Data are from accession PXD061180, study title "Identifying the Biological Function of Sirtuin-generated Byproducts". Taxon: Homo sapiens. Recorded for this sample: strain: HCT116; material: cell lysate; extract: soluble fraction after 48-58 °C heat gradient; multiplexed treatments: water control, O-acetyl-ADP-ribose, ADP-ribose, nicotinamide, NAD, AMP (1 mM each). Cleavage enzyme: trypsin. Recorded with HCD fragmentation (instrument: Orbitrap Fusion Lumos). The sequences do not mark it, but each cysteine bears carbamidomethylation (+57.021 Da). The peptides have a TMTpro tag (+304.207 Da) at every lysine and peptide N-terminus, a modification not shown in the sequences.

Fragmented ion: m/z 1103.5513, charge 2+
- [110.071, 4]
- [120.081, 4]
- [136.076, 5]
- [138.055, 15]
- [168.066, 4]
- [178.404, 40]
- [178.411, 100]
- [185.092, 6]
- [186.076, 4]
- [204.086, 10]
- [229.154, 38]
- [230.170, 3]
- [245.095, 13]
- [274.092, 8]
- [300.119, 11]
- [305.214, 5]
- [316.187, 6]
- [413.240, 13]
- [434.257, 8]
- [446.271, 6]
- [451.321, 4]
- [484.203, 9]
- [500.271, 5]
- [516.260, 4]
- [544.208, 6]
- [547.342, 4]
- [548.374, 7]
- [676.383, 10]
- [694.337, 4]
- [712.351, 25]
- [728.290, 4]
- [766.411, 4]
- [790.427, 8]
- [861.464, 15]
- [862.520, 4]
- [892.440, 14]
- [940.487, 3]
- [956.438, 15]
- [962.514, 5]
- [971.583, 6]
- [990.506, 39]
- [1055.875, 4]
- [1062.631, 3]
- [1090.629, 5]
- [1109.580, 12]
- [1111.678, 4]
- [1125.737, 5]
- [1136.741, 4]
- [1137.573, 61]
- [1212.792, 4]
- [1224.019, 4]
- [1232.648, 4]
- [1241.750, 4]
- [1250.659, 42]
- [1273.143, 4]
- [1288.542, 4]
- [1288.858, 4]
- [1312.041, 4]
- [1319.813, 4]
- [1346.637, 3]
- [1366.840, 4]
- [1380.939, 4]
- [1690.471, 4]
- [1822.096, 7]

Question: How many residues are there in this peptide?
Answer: 17 amino acid residues.

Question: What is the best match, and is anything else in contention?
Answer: ELENAEFIPM(ox)PDSPSPL
Match probability: 0.98

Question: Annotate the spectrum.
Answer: 1137.57 = b7; 1250.66 = b8; 990.51 = b6; 229.15 = y2; 712.35 = y7; 861.46 = b5; 956.44 = y9; 892.44 = y9-64; 245.10 = internal PM(ox); 413.24 = y4; 1109.58 = a7; 300.12 = internal PDS; 676.38 = b3; 484.20 = internal PDSPS; 790.43 = b4; 434.26 = b1; 544.21 = internal PM(ox)PDS; 316.19 = y3; 185.09 = internal SP; 500.27 = y5; 962.51 = a6; 305.21 = intact tag; 547.34 = b2; 694.34 = y7-18; 120.08 = imm F; 1232.65 = b8-18

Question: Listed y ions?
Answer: y2, y3, y4, y5, y7 and y9.

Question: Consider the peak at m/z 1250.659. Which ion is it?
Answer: Ion b8 is the peak at m/z 1250.659: the first 8 residues (ELENAEFI), charge 1+.